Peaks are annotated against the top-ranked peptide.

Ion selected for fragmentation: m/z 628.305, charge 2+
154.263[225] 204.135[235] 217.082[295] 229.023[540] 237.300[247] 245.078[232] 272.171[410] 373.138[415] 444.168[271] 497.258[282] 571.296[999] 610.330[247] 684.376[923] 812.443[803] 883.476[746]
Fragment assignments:
- 571.30: y5
- 684.38: y6
- 812.44: y7
- 883.48: y8
- 373.14: b3
- 272.17: y2
- 217.08: a2
- 444.17: b4
- 245.08: b2
Shortlist: {"DEQAQLGQNPR": 0.99}
Modifications: none
Share of listed intensity explained: 74%
From protein: Calmodulin-binding transcription activator 1 (CAMTA1, Q9Y6Y1)
Protein positions: 1169-1179
Measured neutral mass: 1254.595 Da
Stretches of unproven order: D1-E2, G7-N9, P10-R11

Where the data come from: The origin of the sample is Homo sapiens. Recorded for this sample: material: frontal cortex; clinical group: Alzheimer's disease. The proteins had been digested by trypsin. Acquisition: HCD on Orbitrap Eclipse.